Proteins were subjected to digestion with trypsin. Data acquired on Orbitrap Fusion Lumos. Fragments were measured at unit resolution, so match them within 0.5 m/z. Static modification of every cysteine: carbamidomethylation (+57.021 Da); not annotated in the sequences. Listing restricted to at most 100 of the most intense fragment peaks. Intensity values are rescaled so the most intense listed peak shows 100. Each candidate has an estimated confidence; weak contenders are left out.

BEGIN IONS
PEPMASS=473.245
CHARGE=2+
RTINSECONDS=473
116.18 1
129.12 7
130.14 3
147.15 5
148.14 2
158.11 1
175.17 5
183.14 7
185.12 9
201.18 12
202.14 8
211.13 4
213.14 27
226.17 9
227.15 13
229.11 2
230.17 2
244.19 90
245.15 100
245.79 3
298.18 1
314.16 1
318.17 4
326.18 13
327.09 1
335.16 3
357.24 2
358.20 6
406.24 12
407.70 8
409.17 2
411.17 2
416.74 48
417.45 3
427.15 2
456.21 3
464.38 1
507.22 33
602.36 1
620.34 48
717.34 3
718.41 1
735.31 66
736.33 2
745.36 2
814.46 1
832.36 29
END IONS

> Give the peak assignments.
y1 175.17, a2 183.14, b2 211.13, y4-18^2 245.15, a3 298.18, y2-17 318.17, b3 326.18, y2 335.16, y3 406.24, y7-18^2 407.70, a4 411.17, y7^2 416.74, y4 507.22, y5 620.34, y6-18 717.34, y6 735.31, y6 isotope 736.33, y7 832.36

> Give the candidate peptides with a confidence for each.
LPDLTACR (99%)

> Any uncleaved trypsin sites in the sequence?
None present.

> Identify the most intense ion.
m/z 245.15 is due to y4-18^2, that is, the last 4 residues (TACR), charge 2+ after loss of water.

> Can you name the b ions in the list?
b2 and b3.